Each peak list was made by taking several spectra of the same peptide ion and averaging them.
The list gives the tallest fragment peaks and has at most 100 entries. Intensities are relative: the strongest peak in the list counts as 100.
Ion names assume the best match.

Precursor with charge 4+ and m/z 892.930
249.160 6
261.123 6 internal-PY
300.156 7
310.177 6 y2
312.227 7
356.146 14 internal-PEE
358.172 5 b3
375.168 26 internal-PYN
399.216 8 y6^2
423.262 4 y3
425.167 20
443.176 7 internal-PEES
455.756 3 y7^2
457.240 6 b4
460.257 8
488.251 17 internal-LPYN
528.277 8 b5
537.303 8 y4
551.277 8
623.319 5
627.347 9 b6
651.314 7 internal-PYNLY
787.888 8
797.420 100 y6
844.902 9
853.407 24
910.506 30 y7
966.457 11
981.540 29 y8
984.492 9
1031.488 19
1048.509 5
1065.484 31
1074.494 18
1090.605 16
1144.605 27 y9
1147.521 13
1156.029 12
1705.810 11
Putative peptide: DKNVAVFDTAFHQ[Deamidated]TMPEESYLYALPYNLYK (85%) / DKN[Deamidated]VAVFDTAFHQTMPEESYLYALPYNLYK (5%)
Formula: C166H238N36O50S
Monoisotopic mass: 3567.6908 Da
Bonds covered: 11 of 29
From protein: Acetate kinase (ackA, P0A6A3)
Residues: 143-172
Protein's organism: Escherichia coli
Order taken from the database: D1-N3, F7-L21, P25-Y26, Y29-K30

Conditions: The sample was obtained from Escherichia coli. Fragmented using HCD.